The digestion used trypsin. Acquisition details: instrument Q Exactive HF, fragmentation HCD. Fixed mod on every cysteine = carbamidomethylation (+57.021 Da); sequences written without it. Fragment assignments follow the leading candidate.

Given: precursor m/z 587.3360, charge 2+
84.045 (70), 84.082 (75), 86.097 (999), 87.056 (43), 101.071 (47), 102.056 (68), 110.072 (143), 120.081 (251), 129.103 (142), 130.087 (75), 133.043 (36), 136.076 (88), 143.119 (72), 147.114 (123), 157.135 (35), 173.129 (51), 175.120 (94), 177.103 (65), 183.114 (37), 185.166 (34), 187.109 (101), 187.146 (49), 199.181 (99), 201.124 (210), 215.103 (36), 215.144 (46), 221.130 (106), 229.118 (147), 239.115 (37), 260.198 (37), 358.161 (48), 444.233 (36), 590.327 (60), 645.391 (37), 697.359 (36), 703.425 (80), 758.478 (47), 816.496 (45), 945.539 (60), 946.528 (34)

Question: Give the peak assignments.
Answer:
y1+ 147.114
y2+ 260.198
y5+ 590.327
y6+ 703.425
y7+ 816.496
y8+ 945.539
b2+ 229.118
b3+ 358.161
y1-H2O+ 129.103
y1-NH3+ 130.087
a2+ 201.124
Imm-E-H2O 84.045
Imm-K-NH3 84.082
Imm-L/I 86.097
Imm-E 102.056
Imm-C(cam) 133.043

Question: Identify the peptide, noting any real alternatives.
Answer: VEEIICGLIK - confident

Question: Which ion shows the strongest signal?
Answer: The signal at m/z 86.097 is annotated Imm-L/I: the immonium ion of leucine or isoleucine.